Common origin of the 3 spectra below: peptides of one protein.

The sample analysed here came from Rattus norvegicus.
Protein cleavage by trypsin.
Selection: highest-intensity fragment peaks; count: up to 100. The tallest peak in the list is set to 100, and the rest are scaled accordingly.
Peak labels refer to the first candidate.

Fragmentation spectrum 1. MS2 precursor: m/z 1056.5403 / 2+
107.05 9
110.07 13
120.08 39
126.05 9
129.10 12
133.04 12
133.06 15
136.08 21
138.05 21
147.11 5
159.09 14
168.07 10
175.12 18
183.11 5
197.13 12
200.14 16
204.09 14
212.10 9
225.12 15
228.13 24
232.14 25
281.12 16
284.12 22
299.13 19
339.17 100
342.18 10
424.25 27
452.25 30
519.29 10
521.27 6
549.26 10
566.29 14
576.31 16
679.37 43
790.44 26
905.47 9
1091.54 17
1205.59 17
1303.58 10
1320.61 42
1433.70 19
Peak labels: {"y1": 175.12, "y2": 232.14, "y5": 519.29, "y6": 576.31, "y8": 790.44, "y9": 905.47, "y10": 1091.54, "y11": 1205.59, "y12": 1320.61, "y13": 1433.70, "b2": 225.12, "b3": 339.17, "b4": 452.25, "b5": 566.29, "b6": 679.37, "y12-NH3": 1303.58, "b5-NH3": 549.26, "a2": 197.13, "a4": 424.25, "internal LN-CO": 200.14, "internal LN": 228.13, "internal NLN": 342.18, "immonium W": 159.09}
Call: (pyro)-QLNLNLLDNWDTLGSTVGR (prob. 99%)

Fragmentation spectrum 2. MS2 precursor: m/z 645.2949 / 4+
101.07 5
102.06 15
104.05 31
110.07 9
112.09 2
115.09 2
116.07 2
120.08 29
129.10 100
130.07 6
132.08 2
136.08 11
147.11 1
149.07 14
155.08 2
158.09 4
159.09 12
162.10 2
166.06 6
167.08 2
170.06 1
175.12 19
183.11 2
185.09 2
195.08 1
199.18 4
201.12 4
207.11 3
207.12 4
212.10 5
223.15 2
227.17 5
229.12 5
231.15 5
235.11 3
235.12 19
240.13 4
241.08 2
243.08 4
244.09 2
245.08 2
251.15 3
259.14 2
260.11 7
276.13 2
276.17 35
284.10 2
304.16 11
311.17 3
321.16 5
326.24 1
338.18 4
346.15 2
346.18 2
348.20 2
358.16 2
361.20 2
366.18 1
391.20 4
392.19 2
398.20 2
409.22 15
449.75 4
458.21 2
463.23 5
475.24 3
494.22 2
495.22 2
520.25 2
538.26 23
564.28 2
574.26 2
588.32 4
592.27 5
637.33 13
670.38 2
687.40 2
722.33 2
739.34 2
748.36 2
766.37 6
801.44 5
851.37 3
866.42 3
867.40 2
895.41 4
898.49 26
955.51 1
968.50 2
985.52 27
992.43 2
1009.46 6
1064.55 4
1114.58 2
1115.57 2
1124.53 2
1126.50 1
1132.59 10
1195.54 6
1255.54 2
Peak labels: {"y1": 175.12, "y2": 338.18, "y3": 409.22, "y4": 538.26, "y5": 637.33, "y6": 766.37, "y7": 895.41, "y8": 1009.46, "y9": 1195.54, "b2": 260.11, "b4": 494.22, "b6": 722.33, "b7": 851.37, "b9": 1126.50, "b10": 1255.54, "y1-NH3": 158.09, "y2-NH3": 321.16, "y3-NH3": 392.19, "y4-H2O": 520.25, "y6-H2O": 748.36, "y8-NH3": 992.43, "b2-NH3": 243.08, "internal PHL": 348.20, "internal LDE": 358.16, "internal HLD": 366.18, "internal PHLD": 463.23, "internal HLDE": 495.22, "internal PHLDE": 592.27, "internal PHLDEF": 739.34, "immonium Q": 101.07, "immonium E": 102.06, "immonium M": 104.05, "immonium H": 110.07, "immonium R-NH3": 112.09, "immonium F": 120.08, "immonium Y": 136.08, "immonium W": 159.09}
Call: MQPHLDEFQEKWNEEVEAYR (prob. 99%)

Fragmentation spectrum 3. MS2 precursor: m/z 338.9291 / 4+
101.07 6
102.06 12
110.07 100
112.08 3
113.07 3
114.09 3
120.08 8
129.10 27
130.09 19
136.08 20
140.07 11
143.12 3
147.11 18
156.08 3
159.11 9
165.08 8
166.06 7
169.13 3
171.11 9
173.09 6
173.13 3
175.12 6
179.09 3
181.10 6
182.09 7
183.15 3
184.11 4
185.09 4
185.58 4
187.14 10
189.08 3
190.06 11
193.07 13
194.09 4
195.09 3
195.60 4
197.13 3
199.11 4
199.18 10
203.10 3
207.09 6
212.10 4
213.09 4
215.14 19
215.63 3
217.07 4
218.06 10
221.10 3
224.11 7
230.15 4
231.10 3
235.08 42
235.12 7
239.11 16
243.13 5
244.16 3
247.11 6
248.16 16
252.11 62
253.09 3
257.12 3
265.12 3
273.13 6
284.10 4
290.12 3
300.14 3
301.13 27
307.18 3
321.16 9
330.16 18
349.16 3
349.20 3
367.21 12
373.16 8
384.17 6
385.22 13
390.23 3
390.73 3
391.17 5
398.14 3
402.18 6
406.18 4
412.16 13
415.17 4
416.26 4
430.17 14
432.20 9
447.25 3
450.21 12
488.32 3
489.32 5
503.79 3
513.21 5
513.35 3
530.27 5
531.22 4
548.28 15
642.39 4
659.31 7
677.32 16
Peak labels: {"y1": 147.11, "y2": 248.16, "y3": 385.22, "y4": 548.28, "y5": 677.32, "b2": 252.11, "b3": 349.16, "b4": 450.21, "y1-H2O": 129.10, "y1-NH3": 130.09, "y2-H2O": 230.15, "y3-H2O": 367.21, "y3-H2O 2+": 184.11, "y4-H2O": 530.27, "y5-H2O": 659.31, "y5-H2O 2+": 330.16, "b2-NH3": 235.08, "b4-H2O": 432.20, "a2": 224.11, "internal PT-CO": 171.11, "internal PT-H2O": 181.10, "internal TL-CO": 187.14, "internal TL-H2O": 197.13, "internal PT": 199.11, "internal TL": 215.14, "internal HT-H2O": 221.10, "internal HP": 235.12, "internal HT": 239.11, "internal IE": 243.13, "internal YH-CO": 273.13, "internal YH": 301.13, "internal YHT-H2O": 384.17, "internal YHT": 402.18, "internal EYH-H2O": 412.16, "internal EYH": 430.17, "internal EYHT": 531.22, "immonium E": 102.06, "immonium H": 110.07, "immonium Y": 136.08}
Call: NHPTLIEYHTK (prob. 99%)

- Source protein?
  Apolipoprotein A-I (Apoa1, P04639).

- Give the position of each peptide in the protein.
  QLNLNLLDNWDTLGSTVGR (64-82), MQPHLDEFQEKWNEEVEAYR (120-139), NHPTLIEYHTK (202-212).

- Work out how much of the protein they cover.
  Coverage = 50/259 residues = 19%.